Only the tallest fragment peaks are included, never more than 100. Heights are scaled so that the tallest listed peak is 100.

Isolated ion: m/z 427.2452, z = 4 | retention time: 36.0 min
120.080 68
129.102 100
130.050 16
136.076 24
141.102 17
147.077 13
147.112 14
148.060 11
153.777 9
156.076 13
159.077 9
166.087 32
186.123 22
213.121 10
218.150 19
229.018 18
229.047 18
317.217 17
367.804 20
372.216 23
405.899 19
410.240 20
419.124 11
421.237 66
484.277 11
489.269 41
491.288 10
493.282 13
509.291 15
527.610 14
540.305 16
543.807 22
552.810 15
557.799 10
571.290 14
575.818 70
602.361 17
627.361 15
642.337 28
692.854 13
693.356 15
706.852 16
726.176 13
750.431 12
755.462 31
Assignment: (+57.02)-KIKGEHPGLSIGDVAK
Confidence: very low
Close rivals: KIKGEH(+57.02)PGLSIGDVAK (very low); K(+57.02)IKGEHPGLSIGDVAK (very low); KIK(+57.02)GEHPGLSIGDVAK (very low)
Precursor neutral mass: 1704.952 Da
Ion assignments under the best match: 147.112 y1 | 218.150 y2 | 317.217 y3 | 489.269 y5 | 602.361 y6 | 186.123 b1 | 750.431 b6 | 509.291 b9^2 | 552.810 b10^2 | 129.102 y1-18 | 421.237 y9-18^2 | 141.102 b2-18^2 | 543.807 b10-18^2

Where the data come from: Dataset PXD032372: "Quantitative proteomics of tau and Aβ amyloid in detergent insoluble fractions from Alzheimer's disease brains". Origin (species): Homo sapiens. Sample conditions: material: frontal cortex; clinical group: Alzheimer's disease. The digest was prepared with Lys-N. Instrument used: Orbitrap Eclipse. Fragmentation used: HCD.